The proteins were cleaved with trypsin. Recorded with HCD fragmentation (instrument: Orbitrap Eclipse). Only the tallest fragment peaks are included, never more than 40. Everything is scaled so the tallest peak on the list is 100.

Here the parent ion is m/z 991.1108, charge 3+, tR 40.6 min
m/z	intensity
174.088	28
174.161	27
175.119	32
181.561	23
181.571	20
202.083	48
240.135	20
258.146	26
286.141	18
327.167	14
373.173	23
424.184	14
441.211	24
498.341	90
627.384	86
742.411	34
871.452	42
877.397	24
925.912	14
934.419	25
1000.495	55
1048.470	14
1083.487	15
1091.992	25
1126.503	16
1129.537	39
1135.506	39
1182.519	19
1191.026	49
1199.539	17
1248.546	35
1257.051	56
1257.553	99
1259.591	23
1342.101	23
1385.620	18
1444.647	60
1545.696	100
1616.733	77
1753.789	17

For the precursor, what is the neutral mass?
2970.311 Da, which is the difference m/z − 1.00728 multiplied by 3.

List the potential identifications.
NSSK[Acetyl]DQSSIDNHATGEEEEEDEPLLR
Probability: 0.99

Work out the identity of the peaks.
{"174.088": "a2", "175.119": "y1", "202.083": "b2", "240.135": "internal SK[Acetyl]-H2O", "258.146": "internal SK[Acetyl]", "286.141": "internal K[Acetyl]D", "373.173": "internal SK[Acetyl]D", "441.211": "b4-H2O", "498.341": "y4", "627.384": "y5", "742.411": "y6", "871.452": "y7", "877.397": "y15++", "925.912": "y16-NH3++", "934.419": "y16++", "1000.495": "y8", "1048.470": "y18++", "1083.487": "y19-NH3++", "1091.992": "y19++", "1126.503": "y20-H2O++", "1129.537": "y9", "1135.506": "y20++", "1191.026": "y21-NH3++", "1199.539": "y21++", "1248.546": "y22-NH3++", "1257.051": "y22++", "1257.553": "y22++ M+1", "1342.101": "y23++", "1385.620": "y24++", "1444.647": "y12", "1545.696": "y13", "1616.733": "y14", "1753.789": "y15"}

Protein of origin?
Intermembrane lipid transfer protein VPS13 (VPS13, Q07878), residues 582 to 607.